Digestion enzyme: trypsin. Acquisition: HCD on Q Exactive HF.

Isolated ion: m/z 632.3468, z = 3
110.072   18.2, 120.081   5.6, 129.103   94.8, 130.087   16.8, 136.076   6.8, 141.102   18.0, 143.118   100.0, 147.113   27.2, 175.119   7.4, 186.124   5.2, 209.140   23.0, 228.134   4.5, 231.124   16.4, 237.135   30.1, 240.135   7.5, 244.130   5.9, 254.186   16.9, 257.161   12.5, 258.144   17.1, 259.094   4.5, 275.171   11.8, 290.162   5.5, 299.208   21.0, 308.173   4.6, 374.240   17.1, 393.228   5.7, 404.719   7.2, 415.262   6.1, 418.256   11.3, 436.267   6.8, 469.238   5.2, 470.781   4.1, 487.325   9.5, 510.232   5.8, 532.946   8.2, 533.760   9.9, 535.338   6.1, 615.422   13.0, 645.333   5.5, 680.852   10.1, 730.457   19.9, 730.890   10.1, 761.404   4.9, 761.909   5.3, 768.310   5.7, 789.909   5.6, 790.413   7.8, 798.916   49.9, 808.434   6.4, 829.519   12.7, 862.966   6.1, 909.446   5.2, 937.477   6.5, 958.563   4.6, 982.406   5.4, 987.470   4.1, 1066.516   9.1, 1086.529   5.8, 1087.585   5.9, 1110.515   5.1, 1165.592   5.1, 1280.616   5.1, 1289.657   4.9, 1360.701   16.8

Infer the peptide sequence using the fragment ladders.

Neutral precursor mass: 1894.019 Da, from m/z 632.3468 at charge 3+.

y ladder as read from the C-terminus, with water plus a proton (19.018) as the base:
y1 147.113: +128.095 = K
y2 275.171: +128.058 = Q
y3 374.240: +99.069 = V
y4 487.325: +113.085 = L/I
y5 615.422: +128.097 = K
y6 730.457: +115.035 = D
y7 829.519: +99.062 = V
y8 958.563: +129.044 = E
y? 1289.657: +331.094 = a stretch of undetermined residues
y? 1360.701: +71.044 = A
Subtracting the last y ion from MH+: 534.32 = a stretch of undetermined residues

Stepping through the b ions from the N-terminus, beginning from a proton (1.007):
b? 299.208: +298.201 = a stretch of undetermined residues
b? 436.267: +137.059 = H
b? 535.338: +99.071 = V
b? 808.434: +273.096 = possibly C(+57.02) + L/I, or S + W
b? 937.477: +129.043 = E
b? 1066.516: +129.039 = E
b? 1165.592: +99.076 = V
b? 1280.616: +115.024 = D

From b 808.434, y 1289.657 and the neutral mass: 202.06 = possibly A + M, or D + S

What the steps support is <298.201>HVA<202.06>EEVDKLVQK; they leave the rest open. L is written for L/I.

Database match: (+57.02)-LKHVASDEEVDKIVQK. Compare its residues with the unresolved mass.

Gap 298.201 -> (+57.02)-LK (298.200)
Gap 202.06 -> SD (202.059)
Its calculated mass is 1894.016 Da, and the precursor gives 1894.019.

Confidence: 85%
Peaks accounted for:
- imm(H), 110.072
- y1-H2O+, 129.103
- y1-NH3+, 130.087
- b2-H2O++, 141.102
- a1+, 143.118
- y1+, 147.113
- internal HV-CO, 209.140
- internal VQ, 228.134
- internal HV, 237.135
- internal DK, 244.130
- y2-H2O+, 257.161
- y2-NH3+, 258.144
- internal EE, 259.094
- y2+, 275.171
- b2+, 299.208
- internal HVA, 308.173
- y3+, 374.240
- b7++, 404.719
- y7++, 415.262
- b3-H2O+, 418.256
- b3+, 436.267
- b8++, 469.238
- y8-H2O++, 470.781
- y4+, 487.325
- y14+++, 532.946
- b9++, 533.760
- b4+, 535.338
- y5+, 615.422
- y11++, 645.333
- y12++, 680.852
- y6+, 730.457
- b13++, 761.404
- b13++ 13C, 761.909
- y14-H2O++, 789.909
- b7-H2O+, 790.413
- y14++, 798.916
- b7+, 808.434
- y7+, 829.519
- y15++, 862.966
- b8+, 937.477
- y8+, 958.563
- b9+, 1066.516
- b10+, 1165.592
- b11+, 1280.616
- y11+, 1289.657
- y12+, 1360.701